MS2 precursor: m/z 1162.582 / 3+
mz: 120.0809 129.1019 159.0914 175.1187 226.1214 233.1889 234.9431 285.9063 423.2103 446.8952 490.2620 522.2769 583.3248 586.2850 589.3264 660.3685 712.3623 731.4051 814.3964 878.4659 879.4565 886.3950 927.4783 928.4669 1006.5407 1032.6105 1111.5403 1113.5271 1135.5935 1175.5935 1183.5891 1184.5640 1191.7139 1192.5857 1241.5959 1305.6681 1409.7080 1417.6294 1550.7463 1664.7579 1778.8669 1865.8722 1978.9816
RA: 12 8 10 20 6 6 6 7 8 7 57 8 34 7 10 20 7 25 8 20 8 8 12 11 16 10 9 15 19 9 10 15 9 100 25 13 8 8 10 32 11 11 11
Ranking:
- VHWVYQ[Deamidated]LGEAGPAVLSIDEDIGEQFAAVSLDR, 0.95
PTMs: deamidation on Q6
Chemical formula: C157H237N39O51
Share of listed intensity explained: 68%
Source protein: Laminin subunit alpha-5 (LAMA5, O15230)
Residues: 2804-2835
Protein's organism: Homo sapiens
Precursor neutral mass: 3484.724 Da
Stretches of unproven order: V1-W3, Y5-Q6, G8-E9, P12-A13, V14-I17, D18-D20, S29-D31
Fragment matches: 1192.59 y11 | 490.26 y4 | 1664.76 y15 | 731.41 y7 | 1241.60 b11 | 175.12 y1 | 878.47 y8 | 660.37 y6 | 1135.59 y10 | 1006.54 y9 | 1113.53 b9 | 1184.56 b10 | 1305.67 y12 | 927.48 b7 | 120.08 imm(F) | 159.09 imm(W) | 589.33 y5 | 522.28 b4 | 423.21 b3 | 1409.71 b13 | 814.40 b6

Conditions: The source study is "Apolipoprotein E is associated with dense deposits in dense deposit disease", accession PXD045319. The sample analysed here came from Homo sapiens. Sample details: material: laser-microdissected glomeruli (FFPE kidney biopsy). Protease: trypsin.